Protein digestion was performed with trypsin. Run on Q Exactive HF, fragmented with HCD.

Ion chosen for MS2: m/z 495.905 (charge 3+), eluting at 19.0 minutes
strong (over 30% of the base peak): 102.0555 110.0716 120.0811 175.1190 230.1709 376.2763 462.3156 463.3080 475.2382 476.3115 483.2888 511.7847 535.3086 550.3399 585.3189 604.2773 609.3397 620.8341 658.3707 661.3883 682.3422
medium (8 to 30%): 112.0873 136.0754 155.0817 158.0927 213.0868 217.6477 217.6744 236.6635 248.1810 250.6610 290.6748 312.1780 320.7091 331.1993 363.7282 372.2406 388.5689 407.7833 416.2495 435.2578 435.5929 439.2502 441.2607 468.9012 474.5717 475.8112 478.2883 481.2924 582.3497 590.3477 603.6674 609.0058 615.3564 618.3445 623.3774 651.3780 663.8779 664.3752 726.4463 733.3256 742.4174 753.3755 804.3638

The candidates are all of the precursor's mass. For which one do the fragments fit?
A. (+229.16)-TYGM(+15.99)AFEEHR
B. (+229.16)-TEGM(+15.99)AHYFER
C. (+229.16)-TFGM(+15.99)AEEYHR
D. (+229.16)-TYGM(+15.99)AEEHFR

Answer: C

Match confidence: near certain
Ions assigned: 102.0555: imm E; 110.0716: imm H; 112.0873: imm R-NH3; 120.0811: imm F; 136.0754: imm Y; 158.0927: y1-NH3; 175.1190: y1; 230.1709: tag ion; 312.1780: y2; 474.5717: precursor-CH4SO³⁺; 475.2382: y3; 478.2883: b2; 535.3086: b3; 604.2773: y4; 618.3445: b4-CH4SO; 682.3422: b4; 733.3256: y5; 753.3755: b5; 804.3638: y6